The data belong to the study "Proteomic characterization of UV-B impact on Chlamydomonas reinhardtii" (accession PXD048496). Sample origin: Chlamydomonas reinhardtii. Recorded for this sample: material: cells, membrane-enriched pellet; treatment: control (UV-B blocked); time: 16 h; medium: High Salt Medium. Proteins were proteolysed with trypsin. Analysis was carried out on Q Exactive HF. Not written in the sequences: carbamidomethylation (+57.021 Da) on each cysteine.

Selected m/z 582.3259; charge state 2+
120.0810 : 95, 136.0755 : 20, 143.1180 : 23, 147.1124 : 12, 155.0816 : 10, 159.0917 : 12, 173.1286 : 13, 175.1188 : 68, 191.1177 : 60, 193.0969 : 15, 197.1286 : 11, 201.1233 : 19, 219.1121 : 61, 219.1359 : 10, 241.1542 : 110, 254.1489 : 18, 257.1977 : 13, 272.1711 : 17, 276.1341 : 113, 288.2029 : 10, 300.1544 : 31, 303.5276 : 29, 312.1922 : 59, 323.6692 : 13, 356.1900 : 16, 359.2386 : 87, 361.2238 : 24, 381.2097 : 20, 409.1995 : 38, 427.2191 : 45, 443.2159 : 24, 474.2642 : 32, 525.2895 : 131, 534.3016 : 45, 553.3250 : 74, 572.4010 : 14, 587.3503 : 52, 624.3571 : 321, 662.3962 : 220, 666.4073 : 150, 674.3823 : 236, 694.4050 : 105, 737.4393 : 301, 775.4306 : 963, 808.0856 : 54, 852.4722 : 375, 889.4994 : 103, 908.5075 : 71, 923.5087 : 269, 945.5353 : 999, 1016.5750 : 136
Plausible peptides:
- FAGITSLDALR (prob. 0.99)
Modified residues: none; Elemental formula: C52H86N14O16; Calculated monoisotopic mass: 1162.6346 Da; Mass error: +2.3 ppm; Explained intensity: 52%; Cleavages seen: 10 of 10; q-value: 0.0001; Species: Chlamydomonas reinhardtii; Neutral mass: 1162.637 Da; Order taken from the database: none
Peaks accounted for: 945.54 (y9) | 775.43 (y7) | 674.38 (y6) | 1016.58 (y10) | 276.13 (b3) | 120.08 (imm(F)) | 359.24 (y3) | 175.12 (y1) | 219.11 (b2) | 191.12 (a2) | 587.35 (y5) | 474.26 (y4) | 300.15 (internal LDA) | 201.12 (internal SL) | 173.13 (internal SL-28) | 288.20 (y2)